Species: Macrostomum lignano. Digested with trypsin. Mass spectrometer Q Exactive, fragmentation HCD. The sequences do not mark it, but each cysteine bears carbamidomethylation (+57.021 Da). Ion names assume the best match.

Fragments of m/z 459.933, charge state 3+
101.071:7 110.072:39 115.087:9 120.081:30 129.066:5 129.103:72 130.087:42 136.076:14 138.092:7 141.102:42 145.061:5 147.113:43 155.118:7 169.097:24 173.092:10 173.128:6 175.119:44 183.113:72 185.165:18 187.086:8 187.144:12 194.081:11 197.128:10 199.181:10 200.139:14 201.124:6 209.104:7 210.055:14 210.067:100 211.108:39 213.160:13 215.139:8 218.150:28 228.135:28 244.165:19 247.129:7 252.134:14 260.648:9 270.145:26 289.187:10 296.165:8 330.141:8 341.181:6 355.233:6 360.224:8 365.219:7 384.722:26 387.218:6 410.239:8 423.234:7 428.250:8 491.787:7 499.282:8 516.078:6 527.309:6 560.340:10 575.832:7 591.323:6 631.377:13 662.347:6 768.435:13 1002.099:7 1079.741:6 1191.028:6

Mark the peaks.
110.072,H immonium
129.103,y1-18
130.087,y1-17
147.113,y1
200.139,a2
201.124,y2-17
211.108,b2-17
218.150,y2
228.135,b2
252.134,internal PAT-18
270.145,internal PAT
289.187,y3
360.224,y4
384.722,y8^2
423.234,internal ATLH
491.787,y10^2
527.309,y11^2
560.340,y6
575.832,y12^2
591.323,internal PATLHA
631.377,y7
768.435,y8

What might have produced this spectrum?
LNPATLHAVTAAAK [99%]